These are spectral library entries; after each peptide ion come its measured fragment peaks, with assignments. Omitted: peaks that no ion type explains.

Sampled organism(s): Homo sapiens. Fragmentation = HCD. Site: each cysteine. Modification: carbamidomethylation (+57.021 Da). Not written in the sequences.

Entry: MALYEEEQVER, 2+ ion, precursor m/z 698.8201
mass=136.075, height=25 <immonium Y>
mass=175.089, height=33 <a2>
mass=175.118, height=13 <y1>
mass=203.084, height=82 <b2>
mass=304.159, height=5 <y2>
mass=316.168, height=38 <b3>
mass=531.287, height=12 <y4>
mass=660.331, height=29 <y5>
mass=789.369, height=44 <y6>
mass=918.408, height=95 <y7>
mass=1081.477, height=100 <y8>
mass=1194.566, height=41 <y9>
Chance of being right: 0.99

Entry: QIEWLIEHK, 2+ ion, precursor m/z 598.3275
mass=110.071, height=20 <immonium H>
mass=129.102, height=7 <y1-H2O>
mass=130.086, height=8 <y1-NH3>
mass=147.112, height=17 <y1>
mass=159.092, height=63 <immonium W>
mass=214.155, height=59 <a2>
mass=215.138, height=18 <int(IE-CO)>
mass=224.139, height=26 <b2-H2O>
mass=225.123, height=10 <b2-NH3>
mass=242.149, height=19 <b2>
mass=243.133, height=7 <int(IE)>
mass=249.098, height=7 <int(EH-H2O)>
mass=266.159, height=29 <y2-H2O>
mass=267.108, height=18 <int(EH)>
mass=284.171, height=58 <y2>
mass=316.129, height=6 <int(EW)>
mass=353.181, height=26 <b3-H2O>
mass=371.192, height=10 <b3>
mass=395.202, height=30 <y3-H2O>
mass=413.214, height=34 <y3>
mass=468.751, height=7 <y7-H2O(2+)>
mass=493.275, height=8 <int(LIEH)>
mass=526.298, height=52 <y4>
mass=539.258, height=6 <b4-H2O>
mass=540.245, height=25 <b4-NH3>
mass=589.321, height=93 <parent-H2O(2+)>
mass=589.819, height=100 <parent-H2O(2+) 13C>
mass=639.381, height=65 <y5>
mass=652.338, height=7 <b5-H2O>
mass=653.334, height=10 <b5-NH3>
mass=825.456, height=50 <y6>
mass=894.465, height=9 <b7-H2O>
mass=936.496, height=24 <y7-H2O>
mass=954.502, height=65 <y7>
Chance of being right: 0.99